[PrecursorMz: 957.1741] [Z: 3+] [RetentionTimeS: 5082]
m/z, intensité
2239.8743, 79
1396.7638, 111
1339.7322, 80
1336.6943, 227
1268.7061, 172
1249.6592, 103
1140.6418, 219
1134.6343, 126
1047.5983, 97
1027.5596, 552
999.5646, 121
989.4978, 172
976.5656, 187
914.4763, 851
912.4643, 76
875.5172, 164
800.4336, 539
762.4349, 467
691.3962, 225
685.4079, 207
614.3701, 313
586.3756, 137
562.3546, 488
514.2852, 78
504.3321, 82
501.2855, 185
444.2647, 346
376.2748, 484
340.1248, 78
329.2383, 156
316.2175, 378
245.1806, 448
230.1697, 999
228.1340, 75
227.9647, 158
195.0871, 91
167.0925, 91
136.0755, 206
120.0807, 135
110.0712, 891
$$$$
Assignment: (tmt)-VN(deam)GIADNLIQAGHSDSATIAEWK(tmt)
Confidence in the match: 99%
PTMs: a TMT 6/10/11-plex tag on the N-terminus, deamidation on N2 and a TMT 6/10/11-plex tag on K23
Chemical formula: C120[13C]8H203N31[15N]2O41
Theoretical neutral mass: 2868.5023 Da
Bond coverage: 22 of 22
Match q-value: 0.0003
Order not shown by the fragments: none
Fragment assignments:
- 110.0712: H immonium
- 167.0925: internal GH-CO
- 195.0871: internal GH
- 228.1340: internal NL
- 230.1697: tag ion
- 329.2383: b1
- 340.1248: internal HSD
- 376.2748: y1
- 444.2647: b2
- 501.2855: b3
- 562.3546: y2
- 586.3756: a4
- 614.3701: b4
- 685.4079: b5
- 691.3962: y3
- 762.4349: y4
- 800.4336: b6
- 875.5172: y5
- 914.4763: b7
- 976.5656: y6
- 999.5646: a8
- 1027.5596: b8
- 1047.5983: y7
- 1134.6343: y8
- 1140.6418: b9
- 1249.6592: y9
- 1268.7061: b10
- 1336.6943: y10
- 1339.7322: b11
- 1396.7638: b12

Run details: The sample under study is from Drosophila melanogaster. Sample conditions: material: embryos; time: 18-24 h after egg laying; extract: anti-HA immunoprecipitation; mixed conditions: BRWD3-HA IP and Oregon-R control IP, 3 replicates each. Protein digestion was performed with trypsin. Data were collected with HCD fragmentation on Orbitrap Fusion.